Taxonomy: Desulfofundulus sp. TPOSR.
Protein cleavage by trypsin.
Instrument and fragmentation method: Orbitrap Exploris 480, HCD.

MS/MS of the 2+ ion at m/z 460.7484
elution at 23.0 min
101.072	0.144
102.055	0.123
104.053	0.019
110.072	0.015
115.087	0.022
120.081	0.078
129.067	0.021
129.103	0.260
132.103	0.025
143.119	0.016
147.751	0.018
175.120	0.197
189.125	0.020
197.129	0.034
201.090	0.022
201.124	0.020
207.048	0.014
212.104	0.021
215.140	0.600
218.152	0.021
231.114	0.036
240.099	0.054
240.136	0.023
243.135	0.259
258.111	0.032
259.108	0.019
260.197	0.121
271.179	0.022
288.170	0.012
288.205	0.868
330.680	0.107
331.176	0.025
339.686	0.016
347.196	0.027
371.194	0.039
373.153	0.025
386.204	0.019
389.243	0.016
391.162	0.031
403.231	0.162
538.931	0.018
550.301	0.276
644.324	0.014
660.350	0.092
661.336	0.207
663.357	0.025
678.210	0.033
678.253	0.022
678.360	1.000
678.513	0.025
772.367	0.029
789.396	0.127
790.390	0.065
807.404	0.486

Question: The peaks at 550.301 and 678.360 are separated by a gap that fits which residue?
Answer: That is a gap of 128.059, so it matches glutamine (Q) (residue mass 128.059).

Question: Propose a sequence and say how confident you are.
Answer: LEQFDIR (confidence 0.99)

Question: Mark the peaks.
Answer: imm. Q (101.072); imm. E (102.055); imm. F (120.081); y1 (175.120); a2 (215.140); int(EQ-H2O) (240.099); b2 (243.135); int(EQ) (258.111); y2-NH3 (271.179); y2 (288.205); y5-H2O 2+ (330.680); y5 2+ (339.686); b3 (371.194); y3-NH3 (386.204); int(QFD) (391.162); y3 (403.231); y4 (550.301); y5-H2O (660.350); y5-NH3 (661.336); y5 (678.360); y6-H2O (789.396); y6 (807.404)

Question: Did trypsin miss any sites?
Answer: There are none.

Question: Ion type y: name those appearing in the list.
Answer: y1, y2, y3, y4, y5 and y6.

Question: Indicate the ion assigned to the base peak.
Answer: The peak at m/z 678.360 belongs to y5, i.e. the last 5 residues (QFDIR), charge 1+.

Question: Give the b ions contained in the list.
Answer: b2 and b3.